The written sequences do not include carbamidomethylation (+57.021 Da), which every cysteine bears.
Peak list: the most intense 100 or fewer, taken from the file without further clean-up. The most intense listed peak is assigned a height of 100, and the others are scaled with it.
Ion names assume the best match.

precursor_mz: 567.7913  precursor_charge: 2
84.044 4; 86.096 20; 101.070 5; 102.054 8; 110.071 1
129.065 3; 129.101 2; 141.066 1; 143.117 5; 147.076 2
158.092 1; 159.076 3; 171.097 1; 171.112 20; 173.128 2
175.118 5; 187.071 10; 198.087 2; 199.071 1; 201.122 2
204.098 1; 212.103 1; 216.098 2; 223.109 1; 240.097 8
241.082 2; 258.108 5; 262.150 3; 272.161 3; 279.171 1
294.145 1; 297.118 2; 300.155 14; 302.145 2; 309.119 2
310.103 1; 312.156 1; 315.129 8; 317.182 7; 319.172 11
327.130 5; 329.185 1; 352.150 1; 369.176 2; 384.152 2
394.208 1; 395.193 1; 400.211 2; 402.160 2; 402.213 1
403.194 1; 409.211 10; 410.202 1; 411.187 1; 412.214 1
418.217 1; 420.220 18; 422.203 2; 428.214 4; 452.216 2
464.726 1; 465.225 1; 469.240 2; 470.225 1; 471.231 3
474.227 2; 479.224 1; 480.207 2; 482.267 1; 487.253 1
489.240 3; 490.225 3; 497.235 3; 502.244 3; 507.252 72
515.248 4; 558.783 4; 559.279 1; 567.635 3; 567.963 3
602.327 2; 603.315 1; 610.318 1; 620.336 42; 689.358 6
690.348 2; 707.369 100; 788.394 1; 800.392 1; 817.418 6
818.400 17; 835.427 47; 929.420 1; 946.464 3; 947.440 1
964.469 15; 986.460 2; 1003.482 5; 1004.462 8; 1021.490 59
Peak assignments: Imm-E-H2O (84.044) | Imm-L/I (86.096) | Imm-Q (101.070) | Imm-E (102.054) | internal TG-H2O (141.066) | a(2) (143.117) | y(1)-NH3 (158.092) | internal TG (159.076) | b(2) (171.112) | internal SL-CO (173.128) | y(1) (175.118) | internal GE (187.071) | internal QS-H2O (198.087) | internal SL (201.122) | internal QS (216.098) | internal EQ-H2O (240.097) | internal EQ (258.108) | y(2) (262.150) | a(3) (272.161) | internal GEQ-H2O (297.118) | b(3) (300.155) | y(3)-NH3 (302.145) | internal GEQ (315.129) | y(3) (319.172) | internal QSL (329.185) | internal GEQS (402.160) | y(4)-H2O (402.213) | y(4)-NH3 (403.194) | y(8)-H2O++ (409.211) | b(4)-H2O (410.202) | b(4)-NH3 (411.187) | y(8)++ (418.217) | y(4) (420.220) | b(4) (428.214) | y(9)-NH3++ (474.227) | a(5) (487.253) | y(5)-H2O (489.240) | y(5)-NH3 (490.225) | b(5)-H2O (497.235) | y(10)-H2O++ (502.244) | y(5) (507.252) | b(5) (515.248) | p-H2O++ (558.783) | y(6)-H2O (602.327) | y(6)-NH3 (603.315) | b(6)-H2O (610.318) | y(6) (620.336) | y(7)-H2O (689.358) | y(7)-NH3 (690.348) | y(7) (707.369) | y(8)-H2O (817.418) | y(8)-NH3 (818.400) | y(8) (835.427) | y(9)-H2O (946.464) | y(9)-NH3 (947.440) | y(9) (964.469) | y(10)-H2O (1003.482) | y(10)-NH3 (1004.462) | y(10) (1021.490)
Proposed peptide: LGEQSLSTGSR
Conf.: 0.99
Competing matches: none
Calculated monoisotopic mass: 1133.5677 Da; Mass error: +0.3 ppm; Intensity explained: 89%; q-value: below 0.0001; Precursor neutral mass: 1133.568 Da

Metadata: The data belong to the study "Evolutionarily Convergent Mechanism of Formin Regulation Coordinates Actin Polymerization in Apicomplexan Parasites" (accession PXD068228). Taxon: Toxoplasma gondii ME49. Conditions of this sample: strain: ME49; extract: in-gel tryptic digest. Cleavage enzyme: trypsin. Analysis was carried out on Orbitrap Eclipse.